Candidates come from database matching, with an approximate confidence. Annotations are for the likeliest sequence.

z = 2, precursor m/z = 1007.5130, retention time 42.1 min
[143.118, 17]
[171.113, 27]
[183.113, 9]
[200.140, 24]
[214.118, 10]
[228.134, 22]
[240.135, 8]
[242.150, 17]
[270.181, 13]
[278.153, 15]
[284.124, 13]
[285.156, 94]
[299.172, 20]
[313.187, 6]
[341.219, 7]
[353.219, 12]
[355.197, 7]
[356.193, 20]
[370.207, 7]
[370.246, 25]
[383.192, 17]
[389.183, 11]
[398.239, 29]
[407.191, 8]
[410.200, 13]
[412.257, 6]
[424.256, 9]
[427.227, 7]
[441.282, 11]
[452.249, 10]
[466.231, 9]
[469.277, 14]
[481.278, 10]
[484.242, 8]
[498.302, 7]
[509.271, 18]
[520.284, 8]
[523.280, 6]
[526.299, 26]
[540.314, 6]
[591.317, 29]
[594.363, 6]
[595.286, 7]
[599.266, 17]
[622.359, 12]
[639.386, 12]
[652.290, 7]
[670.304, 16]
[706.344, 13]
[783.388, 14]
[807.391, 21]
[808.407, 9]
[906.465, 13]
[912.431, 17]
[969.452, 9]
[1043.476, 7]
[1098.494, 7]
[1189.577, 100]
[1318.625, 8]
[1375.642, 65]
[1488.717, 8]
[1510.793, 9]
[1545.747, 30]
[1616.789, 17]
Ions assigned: 278.153 [y2], 520.284 [y4], 591.317 [y5], 706.344 [y6], 807.391 [y7], 906.465 [y8], 1189.577 [y11], 1318.625 [y12], 1375.642 [y13], 1488.717 [y14], 1545.747 [y15], 1616.789 [y16], 171.113 [b2], 285.156 [b3], 398.239 [b4], 469.277 [b5], 526.299 [b6], 639.386 [b7], 389.183 [y3-H2O], 452.249 [b5-NH3], 509.271 [b6-NH3], 622.359 [b7-NH3], 143.118 [a2], 370.246 [a4], 441.282 [a5], 498.302 [a6], 200.140 [internal-NI-CO], 214.118 [internal-VN], 228.134 [internal-NI], 242.150 [internal-IAG], 284.124 [internal-GEP], 299.172 [internal-NIA], 356.193 [internal-NIAG], 383.192 [internal-PGEV], 484.242 [internal-PGEVT], 599.266 [internal-PGEVTD]
Leading candidate: AVNIAGIGEPGEVTDAIEMK (high)
Mods: none | Chemical formula: C86H144N22O31S | Theoretical neutral mass: 2013.0089 Da | Matched intensity: 76% | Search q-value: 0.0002 | Observed mass: 2013.011 Da

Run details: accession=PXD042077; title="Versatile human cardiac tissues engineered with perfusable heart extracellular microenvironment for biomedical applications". Sample source (organism): Sus scrofa domesticus. The sample: material: decellularized heart extracellular matrix hydrogel. The protease here was trypsin. Which instrument and fragmentation? Q Exactive HF and HCD.